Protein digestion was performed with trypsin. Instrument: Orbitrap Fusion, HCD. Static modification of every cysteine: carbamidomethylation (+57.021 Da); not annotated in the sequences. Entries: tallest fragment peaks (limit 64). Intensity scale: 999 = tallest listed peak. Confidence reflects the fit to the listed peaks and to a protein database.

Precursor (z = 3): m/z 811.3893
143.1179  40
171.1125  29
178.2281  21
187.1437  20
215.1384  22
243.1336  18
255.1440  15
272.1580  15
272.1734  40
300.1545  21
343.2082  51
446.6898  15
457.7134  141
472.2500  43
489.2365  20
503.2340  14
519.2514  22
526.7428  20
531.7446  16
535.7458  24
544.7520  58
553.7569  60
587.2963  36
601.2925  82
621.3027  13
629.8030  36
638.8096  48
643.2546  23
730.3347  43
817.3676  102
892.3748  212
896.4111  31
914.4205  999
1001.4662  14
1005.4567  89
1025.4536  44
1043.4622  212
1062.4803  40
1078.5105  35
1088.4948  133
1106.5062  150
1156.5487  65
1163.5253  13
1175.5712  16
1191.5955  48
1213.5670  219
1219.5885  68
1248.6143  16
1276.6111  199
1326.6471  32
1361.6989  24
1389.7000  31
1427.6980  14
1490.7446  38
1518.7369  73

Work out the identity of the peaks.
- y2 +PR, 272.1734
- y3 +A, 343.2082
- y4 +E, 472.2500
- y5 +E, 601.2925
- y6 +E, 730.3347
- y7 +S, 817.3676
- y8 +P, 914.4205
- y8^2, 457.7134
- y9 +E, 1043.4622
- y10 +L, 1156.5487
- y11 +G, 1213.5670
- y12 +L, 1326.6471
- y13 +T, 1427.6980
- b5, 519.2514
- b10, 892.3748
- b10^2, 446.6898
- b11 +L, 1005.4567
- b11^2, 503.2340
- b12 +T, 1106.5062
- b12^2, 553.7569
- b13 +L, 1219.5885
- b14 +G, 1276.6111
- b14^2, 638.8096
- b15 +L, 1389.7000
- b16 +E, 1518.7369
- y2-NH3, 255.1440
- y8-H2O, 896.4111
- y9-H2O, 1025.4536
- b12-H2O, 1088.4948
- b12-H2O^2, 544.7520
- b14-H2O^2, 629.8030
- a12, 1078.5105
- a13, 1191.5955
- a14, 1248.6143
- a15, 1361.6989
- a16, 1490.7446
- int(LG-CO), 143.1179
- int(LG), 171.1125
- int(LT-CO), 187.1437
- int(LT), 215.1384
- int(LE), 243.1336
- int(TLG), 272.1580
- int(GLE), 300.1545
- int(PSEEEA), 643.2546

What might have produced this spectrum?
SSSTRSGGGDLTLGLEPSEEEAPR (99%)

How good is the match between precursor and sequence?
Calculation gives m/z 811.3894, hence an error of -0.1 ppm.

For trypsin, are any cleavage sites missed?
Number missed: 1, directly after R5.